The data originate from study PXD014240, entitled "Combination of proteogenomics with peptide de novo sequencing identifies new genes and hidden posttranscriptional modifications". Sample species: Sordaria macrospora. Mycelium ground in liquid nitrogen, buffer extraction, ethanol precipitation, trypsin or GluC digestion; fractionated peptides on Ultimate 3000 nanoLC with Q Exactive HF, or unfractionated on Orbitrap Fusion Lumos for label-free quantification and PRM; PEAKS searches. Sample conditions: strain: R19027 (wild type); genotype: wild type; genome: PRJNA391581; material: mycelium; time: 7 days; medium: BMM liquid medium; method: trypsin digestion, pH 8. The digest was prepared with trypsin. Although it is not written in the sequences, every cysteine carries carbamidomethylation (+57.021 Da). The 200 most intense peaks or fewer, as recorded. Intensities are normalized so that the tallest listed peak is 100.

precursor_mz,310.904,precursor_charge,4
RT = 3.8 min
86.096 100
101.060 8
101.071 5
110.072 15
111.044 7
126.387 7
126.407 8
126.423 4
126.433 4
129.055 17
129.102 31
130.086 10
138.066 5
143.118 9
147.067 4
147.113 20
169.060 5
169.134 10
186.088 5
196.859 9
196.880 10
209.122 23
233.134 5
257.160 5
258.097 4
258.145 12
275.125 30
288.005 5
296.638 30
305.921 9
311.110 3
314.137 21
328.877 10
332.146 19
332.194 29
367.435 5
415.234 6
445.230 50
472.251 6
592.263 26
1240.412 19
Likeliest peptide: HHGIM(+15.99)IGM(+15.99)GQK (confidence 0.99)
Mods: oxidation on M5 and oxidation on M8; Formula: C51H85N17O15S2; Backbone bonds with an ion: 6 of 10; From protein: Actin (SMACR_04416, A0A8S8ZT67); Protein positions: 40-50; Organism: Sordaria macrospora; Stretches of unproven order: I6-M8, G9-Q10
Explained peaks: imm L/I 86.096; b4 445.230; y1-H2O 129.102; b2 275.125; b5 2+ 296.638; y3 332.194; b5 592.263; b3-H2O 314.137; y1 147.113; b3 332.146; imm H 110.072; y2-NH3 258.145; y1-NH3 130.086; y5-CH4SO 472.251; b2 2+ 138.066; internal-GQ 186.088; imm Q 101.071; y2-H2O 257.160